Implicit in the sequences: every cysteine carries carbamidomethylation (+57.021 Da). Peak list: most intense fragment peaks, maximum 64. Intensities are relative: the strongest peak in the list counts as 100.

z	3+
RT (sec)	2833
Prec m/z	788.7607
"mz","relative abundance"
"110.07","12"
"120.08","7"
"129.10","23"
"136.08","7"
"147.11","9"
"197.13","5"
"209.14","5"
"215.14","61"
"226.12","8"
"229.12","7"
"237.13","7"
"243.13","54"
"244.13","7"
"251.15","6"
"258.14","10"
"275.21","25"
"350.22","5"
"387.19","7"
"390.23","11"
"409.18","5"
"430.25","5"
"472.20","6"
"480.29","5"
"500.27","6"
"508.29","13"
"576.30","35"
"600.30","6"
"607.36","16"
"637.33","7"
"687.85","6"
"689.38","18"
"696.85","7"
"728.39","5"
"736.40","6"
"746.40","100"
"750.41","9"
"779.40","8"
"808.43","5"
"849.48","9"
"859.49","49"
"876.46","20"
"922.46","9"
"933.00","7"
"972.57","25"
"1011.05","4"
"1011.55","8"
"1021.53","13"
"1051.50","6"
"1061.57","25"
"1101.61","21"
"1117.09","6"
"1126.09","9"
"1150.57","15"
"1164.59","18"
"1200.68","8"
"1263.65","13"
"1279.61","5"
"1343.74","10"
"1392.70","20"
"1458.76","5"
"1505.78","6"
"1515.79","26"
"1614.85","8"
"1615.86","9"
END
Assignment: IETGVIHVGDE(me)VELLGLGEDKK
Match confidence: 0.90
Mods: methylation on E11
Mass error: +0.8 ppm
Bonds covered: 19 of 21
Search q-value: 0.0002
From protein: Elongation factor Tu (tuf, A0A2G9IHV0)
Protein positions: 233-254
Annotation: 147.11 [y1]; 275.21 [y2]; 390.23 [y3]; 576.30 [y5]; 689.38 [y6]; 746.40 [y7]; 859.49 [y8]; 430.25 [y8(2+)]; 972.57 [y9]; 1101.61 [y10]; 1200.68 [y11]; 1343.74 [y12]; 1458.76 [y13]; 1515.79 [y14]; 1614.85 [y15]; 876.46 [y16(2+)]; 933.00 [y17(2+)]; 1011.05 [y19(2+)]; 1061.57 [y20(2+)]; 1126.09 [y21(2+)]; 243.13 [b2]; 500.27 [b5]; 750.41 [b7]; 849.48 [b8]; 1021.53 [b10]; 1164.59 [b11]; 1263.65 [b12]; 1392.70 [b13]; 696.85 [b13(2+)]; 1505.78 [b14]; 129.10 [y1-H2O]; 728.39 [y7-H2O]; 1117.09 [y21-H2O(2+)]; 687.85 [b13-H2O(2+)]; 215.14 [a2]; 209.14 [int HV-CO]; 229.12 [int VE]; 237.13 [int HV]; 244.13 [int DK]; 251.15 [int IH]; 258.14 [int TGV]; 350.22 [int VIH]; 387.19 [int ETGV]; 409.18 [int HVGD]; 110.07 [immonium H]; 1011.55 [y19(2+) 13C]; 1615.86 [y15 13C]

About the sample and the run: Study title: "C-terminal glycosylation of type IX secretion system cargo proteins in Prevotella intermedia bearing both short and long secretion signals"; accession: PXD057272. The sample was obtained from Prevotella intermedia ATCC 25611 = DSM 20706. Experimental condition: strain: ATCC 25611; medium: brain-heart infusion and tryptic soy broth with hemin, vitamin K and cysteine; time: 24 h growth. The proteins had been digested by trypsin. Run on Orbitrap Fusion Lumos.